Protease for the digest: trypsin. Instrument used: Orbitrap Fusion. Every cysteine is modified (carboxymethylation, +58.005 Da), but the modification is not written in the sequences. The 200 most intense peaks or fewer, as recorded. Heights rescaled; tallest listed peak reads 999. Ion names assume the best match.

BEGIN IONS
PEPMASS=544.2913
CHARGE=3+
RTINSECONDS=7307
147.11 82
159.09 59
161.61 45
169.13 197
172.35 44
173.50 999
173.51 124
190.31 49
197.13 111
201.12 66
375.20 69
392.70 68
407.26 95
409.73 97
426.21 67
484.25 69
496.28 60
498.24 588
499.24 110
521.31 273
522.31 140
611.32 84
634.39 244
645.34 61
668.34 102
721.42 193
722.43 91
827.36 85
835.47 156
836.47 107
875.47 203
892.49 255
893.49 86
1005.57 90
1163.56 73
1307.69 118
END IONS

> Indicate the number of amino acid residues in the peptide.
Length: 15 residues.

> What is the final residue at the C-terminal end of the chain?
Lysine, symbol K.

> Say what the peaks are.
* 147.11 = y1
* 407.26 = y3
* 521.31 = y4
* 634.39 = y5
* 721.42 = y6
* 835.47 = y7
* 892.49 = y8
* 1005.57 = y9
* 409.73 = y7-NH3++
* 875.47 = y8-NH3
* 375.20 = int LNF
* 498.24 = int PVWD
* 611.32 = int PVWDL
* 668.34 = int PVWDLG
* 159.09 = imm. W
* 499.24 = int PVWD iso1
* 522.31 = y4 iso1
* 722.43 = y6 iso1
* 836.47 = y7 iso1
* 893.49 = y8 iso1

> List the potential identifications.
GAPVWDLGNSLNFLK
Posterior probability: 0.99

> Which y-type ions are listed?
y1, y3, y4, y5, y6, y7, y8 and y9.

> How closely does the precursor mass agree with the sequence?
The theoretical value, m/z 544.2911, yields a relative error of +0.4 ppm.

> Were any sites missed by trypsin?
No missed sites.

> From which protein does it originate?
Sulfhydryl oxidase (A0A8D0YZU2), residues 650 to 664 (not unique: other genes encoding it, 18).